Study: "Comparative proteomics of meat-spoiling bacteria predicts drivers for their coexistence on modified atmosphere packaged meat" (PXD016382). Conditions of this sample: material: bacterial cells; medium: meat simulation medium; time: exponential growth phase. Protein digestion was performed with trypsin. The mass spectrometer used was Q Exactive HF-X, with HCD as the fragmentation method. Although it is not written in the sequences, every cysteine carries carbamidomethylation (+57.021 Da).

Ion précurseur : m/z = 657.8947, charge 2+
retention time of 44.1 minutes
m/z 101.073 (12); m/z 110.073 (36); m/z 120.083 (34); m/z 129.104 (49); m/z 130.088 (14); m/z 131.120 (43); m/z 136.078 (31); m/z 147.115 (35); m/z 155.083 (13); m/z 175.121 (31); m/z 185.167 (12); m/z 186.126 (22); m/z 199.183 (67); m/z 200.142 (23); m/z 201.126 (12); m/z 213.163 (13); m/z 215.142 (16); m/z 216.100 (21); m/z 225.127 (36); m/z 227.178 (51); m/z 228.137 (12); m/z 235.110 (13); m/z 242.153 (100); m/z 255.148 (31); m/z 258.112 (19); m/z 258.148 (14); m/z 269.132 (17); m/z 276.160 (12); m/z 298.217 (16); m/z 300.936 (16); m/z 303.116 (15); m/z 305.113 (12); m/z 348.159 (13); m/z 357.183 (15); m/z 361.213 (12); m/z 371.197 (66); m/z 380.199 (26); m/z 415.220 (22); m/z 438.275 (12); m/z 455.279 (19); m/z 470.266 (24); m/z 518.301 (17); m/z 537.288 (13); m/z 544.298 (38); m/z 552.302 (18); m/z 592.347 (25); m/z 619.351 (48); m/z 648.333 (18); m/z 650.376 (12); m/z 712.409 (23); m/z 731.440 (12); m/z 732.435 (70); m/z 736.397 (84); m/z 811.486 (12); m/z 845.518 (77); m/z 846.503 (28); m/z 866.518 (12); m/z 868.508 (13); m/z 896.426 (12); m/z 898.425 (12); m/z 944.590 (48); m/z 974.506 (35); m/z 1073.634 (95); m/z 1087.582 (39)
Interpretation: IQEVILTNTGVK
P(correct): 0.99
Other candidates: none
PTMs: none
Theoretical neutral mass: 1313.7555 Da
Share of listed intensity explained: 41%
Organism: Carnobacterium maltaromaticum
Neutral mass: 1313.775 Da
Fragment annotation:
242.15: b2
1073.63: y10
845.52: y8
732.44: y7
371.20: b3
129.10: y1-H2O
944.59: y9
619.35: y6
225.13: b2-NH3
147.12: y1
592.35: y11-H2O++
470.27: b4
518.30: y5
357.18: QEV internal
258.15: TGV internal
130.09: y1-NH3
101.07: immonium Q